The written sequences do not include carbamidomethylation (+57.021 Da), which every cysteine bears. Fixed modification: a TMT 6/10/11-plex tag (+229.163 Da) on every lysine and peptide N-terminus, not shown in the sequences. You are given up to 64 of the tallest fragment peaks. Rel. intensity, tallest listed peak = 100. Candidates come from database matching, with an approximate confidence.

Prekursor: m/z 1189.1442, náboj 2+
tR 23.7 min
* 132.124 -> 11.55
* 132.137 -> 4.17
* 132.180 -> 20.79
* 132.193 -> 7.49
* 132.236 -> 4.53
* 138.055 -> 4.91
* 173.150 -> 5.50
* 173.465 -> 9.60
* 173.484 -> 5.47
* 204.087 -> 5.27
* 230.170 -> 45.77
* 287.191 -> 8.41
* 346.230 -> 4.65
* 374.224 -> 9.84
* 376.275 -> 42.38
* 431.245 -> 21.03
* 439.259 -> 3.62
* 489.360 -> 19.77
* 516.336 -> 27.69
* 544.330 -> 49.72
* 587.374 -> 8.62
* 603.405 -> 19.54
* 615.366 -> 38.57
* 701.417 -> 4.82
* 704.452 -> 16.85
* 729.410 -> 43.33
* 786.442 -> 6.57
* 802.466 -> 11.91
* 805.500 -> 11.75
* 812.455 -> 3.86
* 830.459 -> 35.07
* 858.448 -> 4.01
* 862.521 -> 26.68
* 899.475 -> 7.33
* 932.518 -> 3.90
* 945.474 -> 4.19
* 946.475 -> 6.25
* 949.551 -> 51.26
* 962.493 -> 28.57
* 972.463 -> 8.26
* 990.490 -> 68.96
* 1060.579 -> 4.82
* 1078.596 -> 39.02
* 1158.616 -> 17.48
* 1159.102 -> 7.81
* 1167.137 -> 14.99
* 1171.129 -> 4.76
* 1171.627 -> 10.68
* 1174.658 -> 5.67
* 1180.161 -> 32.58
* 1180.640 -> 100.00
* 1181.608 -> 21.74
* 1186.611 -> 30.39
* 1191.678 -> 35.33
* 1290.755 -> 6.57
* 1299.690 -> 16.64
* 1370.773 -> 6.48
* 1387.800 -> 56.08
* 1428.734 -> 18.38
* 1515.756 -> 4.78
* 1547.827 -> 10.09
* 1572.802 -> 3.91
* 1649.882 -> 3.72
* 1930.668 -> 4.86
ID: GSGIANTCPVLESGTTNLK
Match confidence: very high, 99%
Mods: only the fixed ones
Formula: C95[13C]8H175N25[15N]2O34S
Calculated monoisotopic mass: 2376.2725 Da
Intensity explained: 81%
Bonds covered: 18 of 18
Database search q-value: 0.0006
Observed mass: 2376.274 Da
Residues whose order the peaks leave open: none
Peaks accounted for: 1180.640 -> prec-NH3²⁺ | 990.490 -> b8 | 1387.800 -> y11 | 949.551 -> y7 | 544.330 -> b4 | 230.170 -> tag ion | 729.410 -> b6 | 376.275 -> y1 | 1078.596 -> y8 | 615.366 -> b5 | 1191.678 -> y9 | 830.459 -> b7 | 1186.611 -> b10 | 962.493 -> a8 | 516.336 -> a4 | 862.521 -> y6 | 431.245 -> b3 | 489.360 -> y2 | 603.405 -> y3 | 1428.734 -> b12 | 1158.616 -> a10 | 704.452 -> y4 | 1299.690 -> b11 | 802.466 -> a7 | 805.500 -> y5 | 1547.827 -> y12 | 374.224 -> b2 | 587.374 -> a5 | 287.191 -> b1 | 1290.755 -> y10 | 1370.773 -> y11-NH3 | 1174.658 -> y9-NH3 | 701.417 -> a6 | 1060.579 -> y8-H2O | 1515.756 -> b13 | 346.230 -> a2 | 1572.802 -> b14 | 932.518 -> y7-NH3 | 439.259 -> internal-PVLE

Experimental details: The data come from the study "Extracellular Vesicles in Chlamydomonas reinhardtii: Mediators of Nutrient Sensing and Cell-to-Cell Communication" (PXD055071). The sample was prepared from Chlamydomonas reinhardtii. The study examines extracellular vesicles released by the green microalga Chlamydomonas reinhardtii at different growth stages and under nitrogen depletion. EV proteomes were compared across logarithmic growth, nitrogen depletion and plateau (stationary) stage cultures, each in triplicate. Sample conditions: material: extracellular vesicles from culture medium. Digestion protease: trypsin. Acquired on Orbitrap Fusion with HCD.